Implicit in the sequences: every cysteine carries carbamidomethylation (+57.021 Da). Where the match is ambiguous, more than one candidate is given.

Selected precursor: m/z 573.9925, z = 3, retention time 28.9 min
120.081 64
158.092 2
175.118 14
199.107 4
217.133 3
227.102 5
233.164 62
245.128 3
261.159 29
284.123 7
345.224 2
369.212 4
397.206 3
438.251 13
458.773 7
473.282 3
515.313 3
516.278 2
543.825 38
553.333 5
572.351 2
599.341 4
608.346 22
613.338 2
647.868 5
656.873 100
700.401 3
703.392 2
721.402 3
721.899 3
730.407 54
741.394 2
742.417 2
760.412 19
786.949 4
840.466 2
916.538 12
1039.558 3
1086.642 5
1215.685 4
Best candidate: FLFPEGIK[Dimethyl]GMVQAVR (0.90)
Calculated mass: 1718.9542 Da
Precursor error: +0.9 ppm
Intensity explained: 96%
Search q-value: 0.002
Protein: Cytosolic 10-formyltetrahydrofolate dehydrogenase (Aldh1l1, Q8R0Y6)
Residues: 167-181
Precursor neutral mass: 1718.956 Da
Order not shown by the fragments: A13-V14
Fragment annotation:
656.873 → y12++
120.081 → imm(F)
233.164 → a2+
730.407 → y13++
543.825 → y10++
261.159 → b2+
608.346 → y11++
760.412 → y7+
175.118 → y1+
438.251 → y12+++
916.538 → y8+
458.773 → y8++
284.123 → PEG internal
553.333 → PEGIK[Dimethyl] internal
1086.642 → y10+
227.102 → PE internal
647.868 → y12-H2O++
599.341 → y11-H2O++
199.107 → PE-CO internal
786.949 → y14++
1215.685 → y11+
217.133 → FP-CO internal
721.899 → y13-NH3++
721.402 → y13-H2O++
515.313 → y9++
245.128 → FP internal
473.282 → y4+
397.206 → PEGI internal
572.351 → y5+
703.392 → y6+
158.092 → y1-NH3+
345.224 → y3+

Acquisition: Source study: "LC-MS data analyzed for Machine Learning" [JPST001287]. Source organism: Mus musculus. Recorded for this sample: strain: C57BL/6; material: liver; health: healthy adult male; extract: tryptic and Lys-C peptides; mix: light and heavy dimethyl-labelled liver digest 1:1. The sample was digested using trypsin. Measurements were performed with Q Exactive as the instrument.